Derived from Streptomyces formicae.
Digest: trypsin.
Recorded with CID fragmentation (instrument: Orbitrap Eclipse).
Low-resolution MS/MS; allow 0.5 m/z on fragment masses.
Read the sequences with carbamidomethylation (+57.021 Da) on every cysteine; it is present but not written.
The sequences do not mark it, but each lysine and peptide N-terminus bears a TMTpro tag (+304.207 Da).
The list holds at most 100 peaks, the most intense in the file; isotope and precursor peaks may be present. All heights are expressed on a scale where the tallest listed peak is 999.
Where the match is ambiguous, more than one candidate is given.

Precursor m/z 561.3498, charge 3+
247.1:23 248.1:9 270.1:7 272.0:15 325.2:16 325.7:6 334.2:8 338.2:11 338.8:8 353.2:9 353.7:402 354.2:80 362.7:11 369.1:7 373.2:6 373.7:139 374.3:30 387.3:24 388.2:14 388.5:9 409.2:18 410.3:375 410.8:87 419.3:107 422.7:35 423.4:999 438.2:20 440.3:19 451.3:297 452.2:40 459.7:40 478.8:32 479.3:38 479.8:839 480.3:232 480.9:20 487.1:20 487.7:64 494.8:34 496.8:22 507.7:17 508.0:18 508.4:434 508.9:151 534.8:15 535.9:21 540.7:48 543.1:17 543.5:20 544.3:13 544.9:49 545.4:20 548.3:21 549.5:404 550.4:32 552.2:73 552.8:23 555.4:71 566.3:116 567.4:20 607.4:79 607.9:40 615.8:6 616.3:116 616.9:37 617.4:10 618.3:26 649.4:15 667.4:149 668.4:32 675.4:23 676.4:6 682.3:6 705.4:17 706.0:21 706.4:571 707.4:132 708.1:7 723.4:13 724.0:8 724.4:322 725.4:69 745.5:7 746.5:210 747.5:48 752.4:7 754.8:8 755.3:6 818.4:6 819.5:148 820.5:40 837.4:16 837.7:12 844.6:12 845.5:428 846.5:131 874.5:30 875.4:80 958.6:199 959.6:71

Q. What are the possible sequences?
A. TLVGAVLGTDK (almost certain, 99%)

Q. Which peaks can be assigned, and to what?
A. 373.7 = b5++, 410.3 = y5-H2O++, 419.3 = y5++, 423.4 = b6++, 451.3 = y1, 452.2 = y1 iso1, 479.8 = b7++, 508.4 = b8++, 548.3 = y2-H2O, 566.3 = y2, 567.4 = y2 iso1, 607.4 = b10-H2O++, 616.3 = b10++, 618.3 = b3, 667.4 = y3, 668.4 = y3 iso1, 675.4 = b4, 676.4 = b4 iso1, 706.4 = y4-H2O, 724.4 = y4, 725.4 = y4 iso1, 746.5 = b5, 747.5 = b5 iso1, 819.5 = y5-H2O, 820.5 = y5-H2O iso1, 845.5 = b6, 846.5 = b6 iso1, 958.6 = b7, 959.6 = b7 iso1

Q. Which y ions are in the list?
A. y1, y2, y3, y4 and y5.

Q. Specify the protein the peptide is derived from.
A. D-alanyl-D-alanine carboxypeptidase (KY5_7512, A0A291QL29), residues 326 to 336.

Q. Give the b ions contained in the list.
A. b3, b4, b5, b6, b7, b8 and b10.

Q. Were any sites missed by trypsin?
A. None.